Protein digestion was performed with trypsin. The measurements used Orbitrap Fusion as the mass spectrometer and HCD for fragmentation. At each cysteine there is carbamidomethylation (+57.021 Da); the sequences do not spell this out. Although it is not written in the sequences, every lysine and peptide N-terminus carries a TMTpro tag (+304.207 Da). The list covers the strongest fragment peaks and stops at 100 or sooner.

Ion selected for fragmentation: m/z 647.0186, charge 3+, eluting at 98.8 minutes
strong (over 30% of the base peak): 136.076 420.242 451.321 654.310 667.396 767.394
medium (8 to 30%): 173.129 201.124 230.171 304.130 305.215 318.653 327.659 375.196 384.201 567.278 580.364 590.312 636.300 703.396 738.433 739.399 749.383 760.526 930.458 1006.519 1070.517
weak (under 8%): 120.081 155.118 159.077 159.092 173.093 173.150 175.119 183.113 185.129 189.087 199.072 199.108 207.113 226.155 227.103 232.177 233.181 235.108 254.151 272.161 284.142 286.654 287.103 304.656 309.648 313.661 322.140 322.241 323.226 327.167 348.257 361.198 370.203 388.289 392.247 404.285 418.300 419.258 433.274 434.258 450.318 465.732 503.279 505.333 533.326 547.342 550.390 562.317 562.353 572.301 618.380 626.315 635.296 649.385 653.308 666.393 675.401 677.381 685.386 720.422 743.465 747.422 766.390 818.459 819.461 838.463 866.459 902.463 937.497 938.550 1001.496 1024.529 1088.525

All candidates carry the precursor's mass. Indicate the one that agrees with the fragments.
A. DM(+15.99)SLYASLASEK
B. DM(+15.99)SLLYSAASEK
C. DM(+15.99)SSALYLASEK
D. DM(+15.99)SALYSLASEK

A (DM(+15.99)SLYASLASEK). How many b and y ions match? 12 for A, 8 for B, 8 for C and 10 for D.

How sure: almost certain
Peak identities:
136.08	Imm-Y
767.39	b4
654.31	b3
451.32	y1
420.24	b1
667.40	y3
636.30	b3-H2O
738.43	y4
304.13	internal YAS-H2O
580.36	y2
703.40	b4-CH4SO
305.22	intact tag
1070.52	b7-H2O
739.40	a4
173.13	internal SL-CO
567.28	b2
930.46	b5
590.31	b3-CH4SO
201.12	internal SL
749.38	b4-H2O
159.08	internal AS
866.46	b5-CH4SO
235.11	internal YA
720.42	y4-H2O
626.32	a3
1001.50	b6
207.11	internal YA-CO
649.39	y3-H2O
1088.53	b7
322.14	internal YAS
254.15	internal ASL-H2O
503.28	b2-CH4SO
562.35	y2-H2O
937.50	b6-CH4SO
902.46	a5
272.16	internal ASL
938.55	y6
185.13	internal LA
1024.53	b7-CH4SO
392.25	a1
183.11	internal SL-H2O